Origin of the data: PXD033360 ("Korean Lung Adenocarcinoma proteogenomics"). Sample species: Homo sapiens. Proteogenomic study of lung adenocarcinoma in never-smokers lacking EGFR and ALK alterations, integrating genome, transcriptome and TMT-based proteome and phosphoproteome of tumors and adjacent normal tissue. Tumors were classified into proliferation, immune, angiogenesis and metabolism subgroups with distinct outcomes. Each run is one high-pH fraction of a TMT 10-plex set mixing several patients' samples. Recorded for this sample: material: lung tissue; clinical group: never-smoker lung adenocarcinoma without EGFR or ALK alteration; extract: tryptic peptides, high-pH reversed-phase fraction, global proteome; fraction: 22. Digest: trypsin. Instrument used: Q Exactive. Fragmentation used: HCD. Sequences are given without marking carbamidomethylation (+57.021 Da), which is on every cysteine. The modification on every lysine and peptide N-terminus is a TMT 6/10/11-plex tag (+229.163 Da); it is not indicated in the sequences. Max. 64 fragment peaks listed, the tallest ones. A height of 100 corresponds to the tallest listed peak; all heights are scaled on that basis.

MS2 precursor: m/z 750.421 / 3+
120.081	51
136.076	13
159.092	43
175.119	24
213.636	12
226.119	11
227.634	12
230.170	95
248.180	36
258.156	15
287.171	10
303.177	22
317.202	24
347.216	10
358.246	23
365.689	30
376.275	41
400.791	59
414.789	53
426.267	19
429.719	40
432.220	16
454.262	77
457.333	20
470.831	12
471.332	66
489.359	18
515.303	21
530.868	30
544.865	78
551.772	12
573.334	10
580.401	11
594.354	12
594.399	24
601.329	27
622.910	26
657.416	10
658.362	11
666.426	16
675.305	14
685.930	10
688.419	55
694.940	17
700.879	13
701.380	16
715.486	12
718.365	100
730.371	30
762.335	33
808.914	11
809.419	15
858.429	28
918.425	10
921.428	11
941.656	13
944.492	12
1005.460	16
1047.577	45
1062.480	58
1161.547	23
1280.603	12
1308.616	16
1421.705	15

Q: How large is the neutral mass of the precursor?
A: 2248.241 Da, obtained as 3 × (m/z − 1.00728).

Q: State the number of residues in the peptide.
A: It has 19 residues.

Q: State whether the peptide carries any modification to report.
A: No, there is none to report.

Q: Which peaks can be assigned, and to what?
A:
* 120.081 = immonium F
* 175.119 = y1
* 230.170 = cleaved tag
* 303.177 = y3
* 358.246 = b3++
* 414.789 = b4++
* 432.220 = y4
* 471.332 = b5++
* 544.865 = b6++
* 594.399 = b7++
* 622.910 = b8++
* 657.416 = b9-H2O++
* 666.426 = b9++
* 675.305 = y7
* 685.930 = b10-H2O++
* 694.940 = b10++
* 715.486 = b3
* 762.335 = y8
* 918.425 = y10
* 941.656 = b5
* 1005.460 = y11
* 1062.480 = y12
* 1161.547 = y13
* 1308.616 = y14
* 1421.705 = y15

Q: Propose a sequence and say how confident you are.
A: AKGILFVGSGVSGGEEGAR [highly likely, 90%]
Another precursor seems to contribute: SHFEQWGTLTDCVVM(ox)RDPNTK, charge 4, m/z 749.63; its peaks: y1 376.275, b2 454.262, b3 601.329, y4 688.419, b4 730.371, b5 858.429